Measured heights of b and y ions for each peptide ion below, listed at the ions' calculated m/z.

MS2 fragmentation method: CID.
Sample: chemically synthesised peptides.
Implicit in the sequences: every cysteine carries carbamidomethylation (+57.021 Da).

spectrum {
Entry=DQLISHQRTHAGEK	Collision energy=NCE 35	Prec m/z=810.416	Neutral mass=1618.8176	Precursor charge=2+
244.09;130 b2
333.18;80 y3
357.18;210 b3
404.21;190 y4
470.26;60 b4
532.27;30 y9²⁺
540.28;20 b9²⁺
541.27;70 y5
557.29;20 b5
575.79;160 y10²⁺
608.81;130 b10²⁺
632.33;160 y11²⁺
642.32;70 y6
644.33;220 b11²⁺
672.84;120 b12²⁺
688.87;260 y12²⁺
694.35;90 b6
737.36;819 b13²⁺
752.90;999 y13²⁺
798.42;160 y7
822.41;40 b7
926.48;190 y8
978.51;90 b8
1063.54;160 y9
1079.56;120 b9
1150.57;390 y10
1216.62;180 b10
1263.66;90 y11
1287.66;180 b11
1344.68;20 b12
1376.74;10 y12
}

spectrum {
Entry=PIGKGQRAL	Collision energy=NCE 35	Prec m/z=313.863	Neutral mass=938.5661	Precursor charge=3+
198.63;10 b4²⁺
211.14;70 b2
268.17;10 b3
272.66;10 y5²⁺
336.71;60 y6²⁺
359.24;20 y3
365.22;939 y7²⁺
396.26;40 b4
404.74;20 b8²⁺
421.76;999 y8²⁺
487.30;20 y4
544.32;140 y5
}

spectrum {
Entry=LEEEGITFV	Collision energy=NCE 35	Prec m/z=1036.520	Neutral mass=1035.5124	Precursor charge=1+
366.20;30 y3
372.18;70 b3
479.29;30 y4
501.22;50 b4
536.31;30 y5
558.24;100 b5
665.35;80 y6
671.32;490 b6
772.37;470 b7
794.39;110 y7
919.44;999 b8
}

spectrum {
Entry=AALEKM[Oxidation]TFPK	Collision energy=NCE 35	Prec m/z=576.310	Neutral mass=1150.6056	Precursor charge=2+
244.17;799 y2
256.17;150 b3
384.21;100 y6²⁺
385.21;200 b4
391.23;150 y3
448.73;100 y7²⁺
492.28;150 y4
505.27;849 y8²⁺
513.30;50 b5
540.79;250 y9²⁺
639.32;400 y5
660.34;50 b6
761.39;150 b7
767.41;649 y6
896.45;500 y7
908.45;999 b8
1009.54;150 y8
}

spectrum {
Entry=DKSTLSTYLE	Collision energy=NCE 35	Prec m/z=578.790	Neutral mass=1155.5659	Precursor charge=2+
244.13;60 b2
261.14;310 y2
331.16;20 b3
424.21;220 y3
432.21;90 b4
448.72;60 b8²⁺
505.26;340 b9²⁺
521.28;20 y9²⁺
525.26;310 y4
545.29;999 b5
612.29;859 y5
632.33;320 b6
725.37;140 y6
733.37;240 b7
826.42;50 y7
896.44;629 b8
913.45;210 y8
1009.52;979 b9
}

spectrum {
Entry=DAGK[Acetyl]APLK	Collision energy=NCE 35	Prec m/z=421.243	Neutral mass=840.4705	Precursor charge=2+
147.11;50 y1
187.07;310 b2
243.12;10 b5²⁺
244.09;40 b3
260.20;10 y2
299.70;30 y5²⁺
328.21;230 y6²⁺
357.25;190 y3
363.73;70 y7²⁺
414.20;110 b4
428.29;410 y4
485.24;100 b5
598.39;90 y5
655.41;999 y6
695.37;90 b7
}

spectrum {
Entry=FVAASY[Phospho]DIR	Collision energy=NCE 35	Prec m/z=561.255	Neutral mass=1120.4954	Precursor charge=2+
175.12;10 y1
247.14;290 b2
288.20;200 y2
318.18;150 b3
389.22;80 b4
403.23;40 y3
438.19;150 y7²⁺
476.25;40 b5
487.72;20 y8²⁺
646.26;90 y4
733.29;310 y5
804.33;330 y6
834.31;210 b7
875.37;999 y7
947.39;20 b8
974.43;10 y8
}